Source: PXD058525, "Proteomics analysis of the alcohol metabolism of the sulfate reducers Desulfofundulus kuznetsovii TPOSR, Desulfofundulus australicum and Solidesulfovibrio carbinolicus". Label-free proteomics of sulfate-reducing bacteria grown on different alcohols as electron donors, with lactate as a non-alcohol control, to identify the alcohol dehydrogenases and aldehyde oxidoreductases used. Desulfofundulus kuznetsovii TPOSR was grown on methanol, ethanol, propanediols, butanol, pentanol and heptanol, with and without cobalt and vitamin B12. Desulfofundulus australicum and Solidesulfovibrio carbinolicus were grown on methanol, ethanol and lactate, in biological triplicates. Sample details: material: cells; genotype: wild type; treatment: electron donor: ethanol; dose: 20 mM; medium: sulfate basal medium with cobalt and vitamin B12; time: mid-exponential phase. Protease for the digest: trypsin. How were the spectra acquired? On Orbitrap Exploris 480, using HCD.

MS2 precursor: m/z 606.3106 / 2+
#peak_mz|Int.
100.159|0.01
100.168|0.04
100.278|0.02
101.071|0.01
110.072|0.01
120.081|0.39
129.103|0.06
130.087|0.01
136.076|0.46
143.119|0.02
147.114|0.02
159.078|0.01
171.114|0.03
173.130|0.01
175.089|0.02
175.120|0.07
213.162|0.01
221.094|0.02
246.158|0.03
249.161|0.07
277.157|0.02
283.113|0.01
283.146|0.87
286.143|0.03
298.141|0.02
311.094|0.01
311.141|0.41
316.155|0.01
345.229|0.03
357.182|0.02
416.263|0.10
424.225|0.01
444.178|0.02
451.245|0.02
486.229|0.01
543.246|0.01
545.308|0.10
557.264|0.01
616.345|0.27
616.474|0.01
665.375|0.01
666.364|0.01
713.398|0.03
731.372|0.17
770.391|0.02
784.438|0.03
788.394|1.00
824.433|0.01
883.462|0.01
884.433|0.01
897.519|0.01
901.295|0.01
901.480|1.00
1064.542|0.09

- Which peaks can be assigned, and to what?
  * 120.08 = imm. F
* 136.08 = imm. Y
* 143.12 = int LG-CO
* 171.11 = int LG
* 175.12 = y1+
* 246.16 = y2+
* 249.16 = int YL-CO
* 277.16 = int YL
* 283.15 = a2+
* 286.14 = int LGD
* 311.14 = b2+
* 345.23 = y3+
* 357.18 = y7-H2O++
* 416.26 = y4+
* 424.23 = b3+
* 451.25 = y9++
* 545.31 = y5+
* 616.35 = y6+
* 731.37 = y7+
* 770.39 = y8-H2O+
* 788.39 = y8+
* 883.46 = y9-H2O+
* 901.48 = y9+
* 1064.54 = y10+

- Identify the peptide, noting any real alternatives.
  FYLGDAEAVAR
Confidence: near certain, 99%
Other contenders: n/a

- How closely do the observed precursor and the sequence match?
  The calculated m/z equals 606.3064; accordingly, the error equals +6.9 ppm.

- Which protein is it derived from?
  2,3-bisphosphoglycerate-dependent phosphoglycerate mutase (gpmA, A0A4P6HK90, Solidesulfovibrio carbinolicus), residues 226 to 236.

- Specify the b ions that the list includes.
  b2 and b3.

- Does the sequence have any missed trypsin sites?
  No missed cleavages.